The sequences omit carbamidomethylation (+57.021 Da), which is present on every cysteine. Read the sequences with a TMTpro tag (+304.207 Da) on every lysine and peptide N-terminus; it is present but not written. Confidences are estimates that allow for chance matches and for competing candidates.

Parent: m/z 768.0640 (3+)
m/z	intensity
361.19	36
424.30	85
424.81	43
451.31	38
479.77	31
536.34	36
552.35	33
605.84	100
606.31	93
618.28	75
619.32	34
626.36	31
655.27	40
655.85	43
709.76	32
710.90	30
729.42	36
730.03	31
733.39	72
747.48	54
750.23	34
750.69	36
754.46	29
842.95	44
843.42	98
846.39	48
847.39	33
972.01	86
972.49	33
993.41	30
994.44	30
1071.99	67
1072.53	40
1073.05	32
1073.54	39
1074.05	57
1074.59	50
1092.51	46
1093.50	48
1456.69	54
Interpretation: RTGIDFTDVFLDQEWR (99%)
Modifications: only the fixed ones
Calculated monoisotopic mass: 2301.1714 Da
Mass error: -0.5 ppm
Share of listed intensity explained: 38%
Bonds covered: 8 of 15
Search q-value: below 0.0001
Stretches of unproven order: R1-D5, T7-D8, Q13-E14, W15-R16
Fragment matches: 361.19 y2, 424.30 b5^2, 605.84 b8^2, 618.28 y4, 655.85 b9^2, 733.39 y5, 843.42 b12^2, 846.39 y6, 993.41 y7, 994.44 b6, 1092.51 y8, 1456.69 b10

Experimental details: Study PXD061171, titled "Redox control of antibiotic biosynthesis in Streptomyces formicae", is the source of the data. Taxonomy: Streptomyces formicae. Experimental condition: material: whole-cell biomass; medium: SFM agar; time: 5 days growth. The protein sample was treated with trypsin for digestion. MS instrument: Orbitrap Eclipse | fragmentation: CID. Low-resolution MS/MS; allow 0.5 m/z on fragment masses.